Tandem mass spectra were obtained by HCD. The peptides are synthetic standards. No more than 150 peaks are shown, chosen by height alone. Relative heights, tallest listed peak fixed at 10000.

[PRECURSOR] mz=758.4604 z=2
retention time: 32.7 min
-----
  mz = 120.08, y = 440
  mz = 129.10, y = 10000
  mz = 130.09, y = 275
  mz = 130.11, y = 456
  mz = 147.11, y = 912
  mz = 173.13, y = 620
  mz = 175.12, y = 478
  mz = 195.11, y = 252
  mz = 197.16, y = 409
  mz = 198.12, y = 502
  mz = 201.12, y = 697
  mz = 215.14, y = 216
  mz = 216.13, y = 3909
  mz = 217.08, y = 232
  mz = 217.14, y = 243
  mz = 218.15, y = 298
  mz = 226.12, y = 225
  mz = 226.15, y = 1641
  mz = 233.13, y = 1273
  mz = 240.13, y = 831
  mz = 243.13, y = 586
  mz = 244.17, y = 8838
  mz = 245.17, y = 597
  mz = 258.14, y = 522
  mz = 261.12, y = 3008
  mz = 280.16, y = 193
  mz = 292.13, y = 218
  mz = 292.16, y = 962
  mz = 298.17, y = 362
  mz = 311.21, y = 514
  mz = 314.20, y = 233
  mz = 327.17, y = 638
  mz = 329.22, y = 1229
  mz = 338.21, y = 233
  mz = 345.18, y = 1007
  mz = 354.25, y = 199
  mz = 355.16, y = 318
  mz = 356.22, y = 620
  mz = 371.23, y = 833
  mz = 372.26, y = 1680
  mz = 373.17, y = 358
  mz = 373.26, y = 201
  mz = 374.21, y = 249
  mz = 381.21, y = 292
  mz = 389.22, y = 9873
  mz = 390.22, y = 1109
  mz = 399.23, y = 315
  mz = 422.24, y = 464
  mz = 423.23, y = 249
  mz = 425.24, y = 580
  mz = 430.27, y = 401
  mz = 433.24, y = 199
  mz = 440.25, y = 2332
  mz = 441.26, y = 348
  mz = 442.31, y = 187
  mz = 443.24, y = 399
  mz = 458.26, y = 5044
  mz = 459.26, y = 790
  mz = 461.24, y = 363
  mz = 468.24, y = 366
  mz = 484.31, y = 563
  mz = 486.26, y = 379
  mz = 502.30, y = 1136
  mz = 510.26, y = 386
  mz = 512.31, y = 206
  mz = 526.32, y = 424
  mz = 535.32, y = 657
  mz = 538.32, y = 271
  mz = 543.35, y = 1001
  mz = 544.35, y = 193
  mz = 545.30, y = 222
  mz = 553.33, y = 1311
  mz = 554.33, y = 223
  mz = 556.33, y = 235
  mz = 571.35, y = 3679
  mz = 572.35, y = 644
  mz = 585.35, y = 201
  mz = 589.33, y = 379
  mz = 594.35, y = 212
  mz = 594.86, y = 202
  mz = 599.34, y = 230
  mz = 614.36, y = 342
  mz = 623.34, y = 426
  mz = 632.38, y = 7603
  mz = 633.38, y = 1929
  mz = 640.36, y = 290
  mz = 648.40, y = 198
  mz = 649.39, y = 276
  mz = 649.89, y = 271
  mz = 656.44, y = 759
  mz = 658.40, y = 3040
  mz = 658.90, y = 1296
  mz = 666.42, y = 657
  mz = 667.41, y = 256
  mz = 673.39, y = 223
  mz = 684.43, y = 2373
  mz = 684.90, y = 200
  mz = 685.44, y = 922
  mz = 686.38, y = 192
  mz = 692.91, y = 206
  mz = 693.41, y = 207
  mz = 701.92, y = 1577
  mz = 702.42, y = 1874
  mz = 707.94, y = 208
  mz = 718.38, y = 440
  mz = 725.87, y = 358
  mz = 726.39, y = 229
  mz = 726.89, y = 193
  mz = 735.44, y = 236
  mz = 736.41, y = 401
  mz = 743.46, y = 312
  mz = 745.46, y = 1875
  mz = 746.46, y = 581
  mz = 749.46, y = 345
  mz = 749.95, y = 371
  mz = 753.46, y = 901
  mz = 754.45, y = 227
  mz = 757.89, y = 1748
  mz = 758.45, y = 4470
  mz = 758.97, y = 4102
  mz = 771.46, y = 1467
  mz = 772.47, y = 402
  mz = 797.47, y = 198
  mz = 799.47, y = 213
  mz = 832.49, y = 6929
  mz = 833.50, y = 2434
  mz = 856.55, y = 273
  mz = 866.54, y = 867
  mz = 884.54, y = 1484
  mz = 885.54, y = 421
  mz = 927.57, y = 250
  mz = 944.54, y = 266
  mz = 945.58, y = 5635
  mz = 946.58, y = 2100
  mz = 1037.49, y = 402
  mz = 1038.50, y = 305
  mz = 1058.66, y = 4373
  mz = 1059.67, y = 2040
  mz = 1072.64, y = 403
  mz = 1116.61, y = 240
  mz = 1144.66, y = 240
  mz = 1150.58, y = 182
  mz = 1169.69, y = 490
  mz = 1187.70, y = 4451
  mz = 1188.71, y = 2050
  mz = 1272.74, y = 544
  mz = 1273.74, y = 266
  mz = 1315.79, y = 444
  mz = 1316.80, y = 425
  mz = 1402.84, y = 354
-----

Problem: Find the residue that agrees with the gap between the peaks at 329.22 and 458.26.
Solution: With a residue mass of 129.04, glutamate (E) matches the gap of 129.04.

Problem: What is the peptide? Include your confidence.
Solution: ISKELISLPYKPK (prob. 99%)

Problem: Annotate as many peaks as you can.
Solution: 129.10 -> y1-H2O | 130.09 -> y1-NH3 | 130.11 -> y1-H2O isotope | 147.11 -> y1 | 173.13 -> a2 | 198.12 -> SK-H2O internal | 201.12 -> b2 | 216.13 -> SK internal | 217.14 -> SK internal isotope | 226.15 -> y2-H2O | 233.13 -> PY-CO internal | 240.13 -> KE-H2O internal | 243.13 -> EL internal | 244.17 -> y2 | 245.17 -> y2 isotope | 258.14 -> KE internal | 261.12 -> PY internal | 292.16 -> YK internal | 298.17 -> SLP internal | 311.21 -> b3-H2O | 327.17 -> SKE-H2O internal | 329.22 -> b3 | 338.21 -> ELI-H2O internal | 345.18 -> SKE internal | 354.25 -> y3-H2O | 356.22 -> ELI internal | 371.23 -> KEL internal | 372.26 -> y3 | 373.26 -> y3 isotope | 374.21 -> LPY internal | 389.22 -> PYK internal | 390.22 -> PYK internal isotope | 430.27 -> a4 | 440.25 -> b4-H2O | 441.26 -> b4-H2O isotope | 458.26 -> b4 | 459.26 -> b4 isotope | 461.24 -> SLPY internal | 484.31 -> KELI internal | 502.30 -> LPYK internal | 535.32 -> y4 | 543.35 -> a5 | 544.35 -> a5 isotope | 553.33 -> b5-H2O | 571.35 -> b5 | 572.35 -> b5 isotope | 585.35 -> y10-H2O(2+) | 594.35 -> y10(2+) | 594.86 -> y10(2+) isotope | 632.38 -> y5 | 633.38 -> y5 isotope | 649.39 -> y11-H2O(2+) | 649.89 -> y11-H2O(2+) isotope | 658.40 -> y11(2+) | 658.90 -> y11(2+) isotope | 666.42 -> b6-H2O | 684.43 -> b6 | 685.44 -> b6 isotope | 692.91 -> y12-H2O(2+) | 693.41 -> y12-H2O(2+) isotope | 701.92 -> y12(2+) | 702.42 -> y12(2+) isotope | 743.46 -> a7 | 745.46 -> y6 | 746.46 -> y6 isotope | 749.46 -> parent-H2O(2+) | 749.95 -> parent-NH3(2+) | 753.46 -> b7-H2O | 771.46 -> b7 | 772.47 -> b7 isotope | 832.49 -> y7 | 833.50 -> y7 isotope | 856.55 -> a8 | 866.54 -> b8-H2O | 884.54 -> b8 | 885.54 -> b8 isotope | 927.57 -> y8-H2O | 945.58 -> y8 | 946.58 -> y8 isotope | 1058.66 -> y9 | 1059.67 -> y9 isotope | 1144.66 -> b10 | 1169.69 -> y10-H2O | 1187.70 -> y10 | 1188.71 -> y10 isotope | 1315.79 -> y11 | 1316.80 -> y11 isotope | 1402.84 -> y12

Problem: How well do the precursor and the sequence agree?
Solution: m/z (calc) = 758.4609; error = -0.6 ppm.

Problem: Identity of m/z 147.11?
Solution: The ion y1 accounts for m/z 147.11: the last residue (K), charge 1+.

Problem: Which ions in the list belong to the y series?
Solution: y1, y2, y3, y4, y5, y6, y7, y8, y9, y10, y11 and y12.